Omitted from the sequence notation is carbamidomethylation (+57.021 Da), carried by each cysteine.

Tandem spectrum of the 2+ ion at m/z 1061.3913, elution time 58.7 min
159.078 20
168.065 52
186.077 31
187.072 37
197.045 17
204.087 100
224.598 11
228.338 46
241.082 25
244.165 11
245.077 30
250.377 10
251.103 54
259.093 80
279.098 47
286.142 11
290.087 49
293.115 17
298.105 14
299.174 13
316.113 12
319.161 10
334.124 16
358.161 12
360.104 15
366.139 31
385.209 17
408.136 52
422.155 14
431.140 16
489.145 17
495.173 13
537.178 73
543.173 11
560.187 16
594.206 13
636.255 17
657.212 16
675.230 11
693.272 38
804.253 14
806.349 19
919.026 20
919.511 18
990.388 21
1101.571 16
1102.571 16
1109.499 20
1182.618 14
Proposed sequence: DYEEVGIDSYEDEDEGEE
Probability correct: 90%
Next best: -
PTMs: none
Molecular formula: C87H120N18O44
Monoisotopic mass: 2120.7706 Da
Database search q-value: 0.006
Observed mass: 2120.768 Da
Residues the ladder does not order: D1-Y2, D8-E15, G16-E18
Explained peaks: 251.103 = a2, 259.093 = y2-H2O, 279.098 = b2, 286.142 = internal EVG, 316.113 = y3-H2O, 334.124 = y3, 358.161 = internal EEV, 360.104 = internal DED, 385.209 = internal VGID, 408.136 = b3, 422.155 = internal YEE, 431.140 = internal EDEG, 489.145 = internal EDED, 495.173 = internal DSYE, 537.178 = b4, 560.187 = y5-H2O, 636.255 = b5, 693.272 = b6, 804.253 = y7-H2O, 806.349 = b7, 990.388 = b9-H2O

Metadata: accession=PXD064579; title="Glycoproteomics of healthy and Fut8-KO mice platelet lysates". The sample material stems from Mus musculus. Sample conditions: material: platelet lysate; extract: HILIC glycopeptide enrichment of tryptic peptides. The sample was digested using trypsin. Fragmentation by HCD; spectra measured on Orbitrap Exploris 480.